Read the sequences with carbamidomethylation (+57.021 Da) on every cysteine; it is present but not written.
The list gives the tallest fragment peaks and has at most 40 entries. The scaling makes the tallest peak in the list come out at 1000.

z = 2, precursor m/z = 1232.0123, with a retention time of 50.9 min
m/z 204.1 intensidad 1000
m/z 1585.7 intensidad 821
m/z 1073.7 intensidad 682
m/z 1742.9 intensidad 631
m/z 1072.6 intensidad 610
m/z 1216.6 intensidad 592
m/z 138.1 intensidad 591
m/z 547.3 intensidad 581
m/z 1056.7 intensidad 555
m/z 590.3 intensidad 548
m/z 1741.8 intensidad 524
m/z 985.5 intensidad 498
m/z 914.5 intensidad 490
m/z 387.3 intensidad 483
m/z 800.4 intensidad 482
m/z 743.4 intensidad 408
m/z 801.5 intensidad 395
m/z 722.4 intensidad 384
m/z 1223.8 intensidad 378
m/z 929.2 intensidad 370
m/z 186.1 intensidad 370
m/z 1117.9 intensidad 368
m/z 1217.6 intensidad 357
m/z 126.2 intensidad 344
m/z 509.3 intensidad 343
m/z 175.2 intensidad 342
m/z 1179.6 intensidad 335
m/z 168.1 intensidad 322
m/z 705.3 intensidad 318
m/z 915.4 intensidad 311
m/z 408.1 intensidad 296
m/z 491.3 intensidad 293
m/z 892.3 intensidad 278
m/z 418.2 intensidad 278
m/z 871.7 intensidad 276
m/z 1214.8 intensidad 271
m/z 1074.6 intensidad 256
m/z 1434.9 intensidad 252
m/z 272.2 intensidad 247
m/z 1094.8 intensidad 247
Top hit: SCCTVNPGEELCAANGPVCPDR
Chance of being right: 0.99
PTMs: only the fixed ones | Chemical formula: C96H155N31O37S4 | Calculated mass: 2462.0083 Da | Share of listed intensity explained: 52% | Backbone bonds with an ion: 12 of 21 | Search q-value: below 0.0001
Assignments:
m/z 204.1 intensidad 1000 = unassigned
m/z 1585.7 intensidad 821 = unassigned
m/z 1073.7 intensidad 682 = unassigned
m/z 1742.9 intensidad 631 = y16+i
m/z 1072.6 intensidad 610 = unassigned
m/z 1216.6 intensidad 592 = y11
m/z 138.1 intensidad 591 = unassigned
m/z 547.3 intensidad 581 = y4
m/z 1056.7 intensidad 555 = y10
m/z 590.3 intensidad 548 = b5-18
m/z 1741.8 intensidad 524 = y16
m/z 985.5 intensidad 498 = y9
m/z 914.5 intensidad 490 = y8
m/z 387.3 intensidad 483 = y3
m/z 800.4 intensidad 482 = y7
m/z 743.4 intensidad 408 = y6
m/z 801.5 intensidad 395 = unassigned
m/z 722.4 intensidad 384 = b6
m/z 1223.8 intensidad 378 = unassigned
m/z 929.2 intensidad 370 = unassigned
m/z 186.1 intensidad 370 = unassigned
m/z 1117.9 intensidad 368 = unassigned
m/z 1217.6 intensidad 357 = y11+i
m/z 126.2 intensidad 344 = unassigned
m/z 509.3 intensidad 343 = b4
m/z 175.2 intensidad 342 = y1
m/z 1179.6 intensidad 335 = unassigned
m/z 168.1 intensidad 322 = unassigned
m/z 705.3 intensidad 318 = b6-17
m/z 915.4 intensidad 311 = y8+i
m/z 408.1 intensidad 296 = b3
m/z 491.3 intensidad 293 = b4-18
m/z 892.3 intensidad 278 = unassigned
m/z 418.2 intensidad 278 = unassigned
m/z 871.7 intensidad 276 = y16^2
m/z 1214.8 intensidad 271 = unassigned
m/z 1074.6 intensidad 256 = unassigned
m/z 1434.9 intensidad 252 = unassigned
m/z 272.2 intensidad 247 = y2-18
m/z 1094.8 intensidad 247 = unassigned

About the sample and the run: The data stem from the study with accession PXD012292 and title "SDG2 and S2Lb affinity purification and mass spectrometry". This sample is of Arabidopsis thaliana origin. Conditions of this sample: material: seedlings; time: 10 days old. Protease used: trypsin. Instrument used: Orbitrap Fusion. MS2 resolution: low (0.5 m/z tolerance).